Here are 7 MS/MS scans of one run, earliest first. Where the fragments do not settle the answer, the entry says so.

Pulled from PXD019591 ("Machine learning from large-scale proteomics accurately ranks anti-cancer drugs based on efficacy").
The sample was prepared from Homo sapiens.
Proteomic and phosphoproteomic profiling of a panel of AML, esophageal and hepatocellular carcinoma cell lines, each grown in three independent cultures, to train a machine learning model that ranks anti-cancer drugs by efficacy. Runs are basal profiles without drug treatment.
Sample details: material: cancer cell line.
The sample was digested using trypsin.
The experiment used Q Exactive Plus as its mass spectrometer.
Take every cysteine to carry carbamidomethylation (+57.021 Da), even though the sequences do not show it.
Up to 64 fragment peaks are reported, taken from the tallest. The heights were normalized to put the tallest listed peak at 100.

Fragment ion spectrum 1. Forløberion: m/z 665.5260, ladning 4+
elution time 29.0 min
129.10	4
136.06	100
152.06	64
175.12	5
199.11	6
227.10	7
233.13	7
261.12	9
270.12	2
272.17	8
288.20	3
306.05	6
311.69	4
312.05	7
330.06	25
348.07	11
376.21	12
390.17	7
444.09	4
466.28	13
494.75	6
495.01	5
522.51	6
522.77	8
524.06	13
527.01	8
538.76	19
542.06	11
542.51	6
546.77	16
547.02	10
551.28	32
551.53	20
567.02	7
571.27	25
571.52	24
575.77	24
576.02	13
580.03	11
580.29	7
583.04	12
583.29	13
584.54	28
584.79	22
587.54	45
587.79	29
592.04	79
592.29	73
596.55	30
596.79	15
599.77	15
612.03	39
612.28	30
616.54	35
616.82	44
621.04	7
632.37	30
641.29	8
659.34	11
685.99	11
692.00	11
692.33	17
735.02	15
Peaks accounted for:
- y1, 175.12
- a2, 233.13
- b2, 261.12
- y2, 272.17
- y5^2, 311.69
- y6^2, 376.21
- b3, 390.17
- y4, 466.28
- y9-H3PO4^2, 522.77
Best match: YPEPERPS[Phospho]S[Phospho]RASHSS[Phospho]ERPPPR, probability 10% or YPEPERPS[Phospho]S[Phospho]RASHS[Phospho]SERPPPR, probability 10% or YPEPERPS[Phospho]SRAS[Phospho]HS[Phospho]SERPPPR, probability 10% or YPEPERPS[Phospho]SRAS[Phospho]HSS[Phospho]ERPPPR, probability 10% or another sequence or form, probability 60%

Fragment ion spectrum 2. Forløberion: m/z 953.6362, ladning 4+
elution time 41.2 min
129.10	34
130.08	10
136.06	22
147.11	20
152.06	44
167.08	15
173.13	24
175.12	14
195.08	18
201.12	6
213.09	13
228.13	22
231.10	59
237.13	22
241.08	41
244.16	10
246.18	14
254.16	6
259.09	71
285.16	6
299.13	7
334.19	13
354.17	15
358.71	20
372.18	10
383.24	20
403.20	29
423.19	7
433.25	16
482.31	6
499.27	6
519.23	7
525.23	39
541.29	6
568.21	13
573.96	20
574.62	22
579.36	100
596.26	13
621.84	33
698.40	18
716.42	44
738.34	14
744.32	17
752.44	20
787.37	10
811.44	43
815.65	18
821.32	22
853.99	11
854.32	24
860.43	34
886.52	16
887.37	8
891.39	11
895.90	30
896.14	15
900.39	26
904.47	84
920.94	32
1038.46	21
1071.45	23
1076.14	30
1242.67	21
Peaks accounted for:
- y1-H2O, 129.10
- y1-NH3, 130.08
- y1, 147.11
- int LN, 228.13
- a2, 231.10
- int VH, 237.13
- b2-H2O, 241.08
- y2, 246.18
- b2, 259.09
- int LNG, 285.16
- int VHP, 334.19
- b3-H2O, 354.17
- y6^2, 358.71
- b3, 372.18
- y3, 383.24
- int VHPV, 433.25
- y4, 482.31
- b5-H2O, 525.23
- y15^3, 573.96
- y5, 579.36
- b6-H2O, 596.26
- y11^2, 621.84
- y6, 716.42
- y15-H3PO4^2, 811.44
- y15^2, 860.43
- y8, 886.52
- y11, 1242.67
Best match: EELNGAMEHTNSNES[Phospho]DSS[Phospho]PGRS[Phospho]PMQAVHPVHVK, probability 25% or EELNGAMEHTNS[Phospho]NESDSS[Phospho]PGRS[Phospho]PMQAVHPVHVK, probability 25% or EELNGAMEHT[Phospho]NSNESDSS[Phospho]PGRS[Phospho]PMQAVHPVHVK, probability 10% or EELNGAMEHTNSNESDS[Phospho]S[Phospho]PGRS[Phospho]PMQAVHPVHVK, probability 10% or another sequence or form, probability 30%

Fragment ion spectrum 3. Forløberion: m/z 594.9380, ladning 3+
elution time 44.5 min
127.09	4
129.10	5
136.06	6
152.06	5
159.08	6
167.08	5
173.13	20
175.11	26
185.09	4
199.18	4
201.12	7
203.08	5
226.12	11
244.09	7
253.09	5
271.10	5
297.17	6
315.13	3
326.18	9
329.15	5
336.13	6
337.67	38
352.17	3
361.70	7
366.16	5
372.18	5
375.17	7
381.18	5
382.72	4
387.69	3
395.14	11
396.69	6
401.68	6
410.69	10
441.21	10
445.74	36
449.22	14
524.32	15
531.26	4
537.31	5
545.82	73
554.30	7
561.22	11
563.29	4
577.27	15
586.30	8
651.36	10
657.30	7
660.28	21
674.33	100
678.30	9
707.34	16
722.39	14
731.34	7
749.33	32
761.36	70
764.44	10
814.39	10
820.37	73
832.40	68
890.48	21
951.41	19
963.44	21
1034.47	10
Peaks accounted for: nothing assigned
Best match: unknown

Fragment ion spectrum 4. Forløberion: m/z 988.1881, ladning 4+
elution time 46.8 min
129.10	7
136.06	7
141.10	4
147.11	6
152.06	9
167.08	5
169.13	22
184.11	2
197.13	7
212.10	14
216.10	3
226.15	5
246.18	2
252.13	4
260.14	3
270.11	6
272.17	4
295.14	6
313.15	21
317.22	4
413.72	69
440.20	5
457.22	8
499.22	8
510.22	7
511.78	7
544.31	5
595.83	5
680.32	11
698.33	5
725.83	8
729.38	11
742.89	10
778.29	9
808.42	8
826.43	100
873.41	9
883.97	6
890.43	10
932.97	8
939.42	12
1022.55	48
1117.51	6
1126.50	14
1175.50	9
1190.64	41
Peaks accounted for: nothing assigned
Best match: no reliable match

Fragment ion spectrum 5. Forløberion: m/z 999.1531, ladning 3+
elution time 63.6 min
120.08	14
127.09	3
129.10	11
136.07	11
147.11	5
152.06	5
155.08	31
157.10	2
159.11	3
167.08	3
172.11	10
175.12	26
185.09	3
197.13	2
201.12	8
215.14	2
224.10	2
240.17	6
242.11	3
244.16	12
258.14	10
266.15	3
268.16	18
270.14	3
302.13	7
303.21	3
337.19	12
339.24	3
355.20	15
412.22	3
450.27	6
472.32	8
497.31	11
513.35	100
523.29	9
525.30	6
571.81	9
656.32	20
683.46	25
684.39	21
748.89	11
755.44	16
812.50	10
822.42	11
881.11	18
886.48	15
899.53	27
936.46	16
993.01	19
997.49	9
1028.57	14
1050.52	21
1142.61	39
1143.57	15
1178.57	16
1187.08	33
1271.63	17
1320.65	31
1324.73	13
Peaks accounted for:
- imm(F), 120.08
- int PG-CO, 127.09
- int PG, 155.08
- y1, 175.12
- b3, 258.14
- int GLP, 268.16
- int SVD, 302.13
- y2, 303.21
- b4-H2O, 337.19
- int PLK, 339.24
- b4, 355.20
- b5, 412.22
- y8^2, 450.27
- a6, 497.31
- y4, 513.35
- b6, 525.30
- y10^2, 571.81
- y6, 683.46
- y14-H3PO4^2, 748.89
- y7, 812.50
- y15-H3PO4^2, 822.42
- y8, 899.53
- y17-H3PO4^2, 936.46
- y18-H3PO4^2, 993.01
- y9, 1028.57
- y19-H3PO4^2, 1050.52
- y10, 1142.61
- y21-H3PO4^2, 1143.57
- y22-H3PO4^2, 1187.08
- y25-H3PO4^2, 1320.65
Best match: SGLPGLSSVDINNFGDS[Phospho]INESEGIPLKR, probability 99%
Modifications: phosphorylation on S17
Theoretical neutral mass: 2994.4336 Da
Cleavages seen: 12 of 27
Protein match: Proliferation marker protein Ki-67 (MKI67, P46013)
Protein's organism: Homo sapiens
Peptide ends: one end was not made by the enzyme

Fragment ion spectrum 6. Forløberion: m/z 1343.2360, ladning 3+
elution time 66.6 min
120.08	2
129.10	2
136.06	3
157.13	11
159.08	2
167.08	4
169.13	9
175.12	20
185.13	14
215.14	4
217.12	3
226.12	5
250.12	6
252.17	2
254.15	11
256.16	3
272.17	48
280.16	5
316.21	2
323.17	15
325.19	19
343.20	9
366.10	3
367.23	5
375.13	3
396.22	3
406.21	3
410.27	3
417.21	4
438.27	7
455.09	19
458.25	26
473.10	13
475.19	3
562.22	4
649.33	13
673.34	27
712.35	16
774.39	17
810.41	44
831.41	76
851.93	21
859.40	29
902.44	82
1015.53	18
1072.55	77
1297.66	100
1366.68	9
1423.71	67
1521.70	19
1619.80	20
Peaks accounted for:
- imm(F), 120.08
- a2, 157.13
- int AS, 159.08
- y1, 175.12
- b2, 185.13
- int PQ, 226.12
- int PVG, 254.15
- b3, 256.16
- y2, 272.17
- b4-H2O, 325.19
- b4, 343.20
- int PQGL, 396.22
- b5-H2O, 438.27
- y3, 458.25
- y12^2, 649.33
- y5, 673.34
- y14-H3PO4^2, 712.35
- y6, 774.39
- y16-H3PO4^2, 810.41
- y7, 831.41
- y16^2, 859.40
- y8, 902.44
- y9, 1015.53
- y10, 1072.55
- y12, 1297.66
- y13-H3PO4, 1366.68
- y14-H3PO4, 1423.71
Best match: ALASIYS[Phospho]PDHSSNNFSSS[Phospho]PSTPVGS[Phospho]PQGLAGTSQWPR, probability 35% or ALASIYS[Phospho]PDHSSNNFSS[Phospho]SPSTPVGS[Phospho]PQGLAGTSQWPR, probability 10% or ALASIYS[Phospho]PDHSSNNFS[Phospho]SSPSTPVGS[Phospho]PQGLAGTSQWPR, probability 10% or ALASIYS[Phospho]PDHS[Phospho]SNNFSSSPSTPVGS[Phospho]PQGLAGTSQWPR, probability 10% or another sequence or form, probability 35%

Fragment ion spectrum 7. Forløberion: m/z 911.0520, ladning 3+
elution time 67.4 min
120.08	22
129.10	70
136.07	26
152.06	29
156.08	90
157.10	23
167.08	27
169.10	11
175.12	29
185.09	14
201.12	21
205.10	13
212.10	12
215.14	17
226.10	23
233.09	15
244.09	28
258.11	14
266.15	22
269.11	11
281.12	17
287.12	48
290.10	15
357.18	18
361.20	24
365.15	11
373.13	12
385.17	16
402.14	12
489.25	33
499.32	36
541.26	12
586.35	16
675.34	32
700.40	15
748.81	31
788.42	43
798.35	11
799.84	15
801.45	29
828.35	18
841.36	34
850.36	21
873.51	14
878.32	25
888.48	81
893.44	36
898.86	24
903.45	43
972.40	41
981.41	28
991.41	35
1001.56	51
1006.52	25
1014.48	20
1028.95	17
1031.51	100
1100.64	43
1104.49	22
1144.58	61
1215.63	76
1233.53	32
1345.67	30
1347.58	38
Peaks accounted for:
- imm(F), 120.08
- y1, 175.12
- b7, 878.32
- b8, 991.41
- b9, 1104.49
- b10, 1233.53
Best match: EDIEM[Oxidation]DEIIEEQEDENICFSAR isolated at M+1, probability 35% or another sequence or form, probability 65%